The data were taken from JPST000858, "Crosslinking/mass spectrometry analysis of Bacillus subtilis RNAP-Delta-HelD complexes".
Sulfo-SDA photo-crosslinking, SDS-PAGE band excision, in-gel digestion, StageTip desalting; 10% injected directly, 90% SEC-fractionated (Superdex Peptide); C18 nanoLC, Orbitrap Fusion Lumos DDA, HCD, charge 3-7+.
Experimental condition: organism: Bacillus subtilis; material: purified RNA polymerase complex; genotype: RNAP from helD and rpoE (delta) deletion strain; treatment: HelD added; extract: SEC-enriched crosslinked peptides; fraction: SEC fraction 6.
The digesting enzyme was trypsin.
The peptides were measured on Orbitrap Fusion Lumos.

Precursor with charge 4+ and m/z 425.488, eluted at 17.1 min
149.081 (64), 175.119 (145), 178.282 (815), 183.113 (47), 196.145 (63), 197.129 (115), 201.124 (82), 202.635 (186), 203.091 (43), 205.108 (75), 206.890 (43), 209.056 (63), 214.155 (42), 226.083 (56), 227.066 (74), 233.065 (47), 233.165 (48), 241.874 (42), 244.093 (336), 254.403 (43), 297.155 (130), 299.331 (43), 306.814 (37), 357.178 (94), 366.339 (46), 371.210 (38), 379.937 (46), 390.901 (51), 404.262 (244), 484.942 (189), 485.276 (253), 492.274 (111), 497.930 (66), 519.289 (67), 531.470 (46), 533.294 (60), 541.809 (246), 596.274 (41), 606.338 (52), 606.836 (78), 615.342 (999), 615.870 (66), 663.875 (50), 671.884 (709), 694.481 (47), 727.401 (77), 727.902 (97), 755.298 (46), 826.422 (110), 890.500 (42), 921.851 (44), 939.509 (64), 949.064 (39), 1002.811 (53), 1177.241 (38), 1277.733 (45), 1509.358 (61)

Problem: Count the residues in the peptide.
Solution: 14 residues in total.

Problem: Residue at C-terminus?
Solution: Arginine, written R.

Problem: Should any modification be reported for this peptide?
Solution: Nope.

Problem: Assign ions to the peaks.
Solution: 615.34 -> y10²⁺ | 671.88 -> y11²⁺ | 244.09 -> int DQ | 485.28 -> b8²⁺ | 541.81 -> y9²⁺ | 404.26 -> y3 | 202.64 -> y3²⁺ | 175.12 -> y1 | 492.27 -> y8²⁺ | 727.90 -> y12-NH3²⁺ isotope | 357.18 -> b3 | 201.12 -> a2 | 727.40 -> y12-NH3²⁺ | 519.29 -> y4 | 533.29 -> b9-H2O²⁺ | 606.34 -> y10-H2O²⁺

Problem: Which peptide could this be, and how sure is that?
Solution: LDQIFVRPNPDTKR
Confidence: near certain, 99%